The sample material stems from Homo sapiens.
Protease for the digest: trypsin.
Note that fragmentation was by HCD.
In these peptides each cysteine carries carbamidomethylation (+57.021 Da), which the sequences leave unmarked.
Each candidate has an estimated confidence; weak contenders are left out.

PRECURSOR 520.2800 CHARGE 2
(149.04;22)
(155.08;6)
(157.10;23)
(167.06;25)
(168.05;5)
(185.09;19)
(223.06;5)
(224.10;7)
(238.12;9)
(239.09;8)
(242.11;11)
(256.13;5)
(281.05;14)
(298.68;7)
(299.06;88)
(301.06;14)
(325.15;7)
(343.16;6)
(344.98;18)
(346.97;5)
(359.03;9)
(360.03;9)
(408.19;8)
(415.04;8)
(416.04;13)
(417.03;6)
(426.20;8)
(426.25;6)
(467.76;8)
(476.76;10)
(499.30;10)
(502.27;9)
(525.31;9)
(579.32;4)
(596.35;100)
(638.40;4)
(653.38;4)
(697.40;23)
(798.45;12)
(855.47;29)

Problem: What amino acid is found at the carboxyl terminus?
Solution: R (arginine).

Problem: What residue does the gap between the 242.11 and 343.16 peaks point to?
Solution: With a residue mass of 101.05, threonine (T) matches the gap of 101.05.

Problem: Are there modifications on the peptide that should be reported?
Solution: No.

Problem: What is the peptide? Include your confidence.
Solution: SPGTTPGPLGR - 99%

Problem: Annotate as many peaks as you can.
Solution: 155.08 (internal-PG), 157.10 (a2), 185.09 (b2), 224.10 (b3-H2O), 238.12 (internal-PGT-H2O), 242.11 (b3), 256.13 (internal-PGT), 298.68 (y6 2+), 325.15 (b4-H2O), 343.16 (b4), 426.20 (b5-H2O), 467.76 (y10-H2O 2+), 476.76 (y10 2+), 499.30 (y5), 579.32 (y6-NH3), 596.35 (y6), 697.40 (y7), 798.45 (y8), 855.47 (y9)

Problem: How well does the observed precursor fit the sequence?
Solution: Calc. m/z 520.2802, error -0.3 ppm.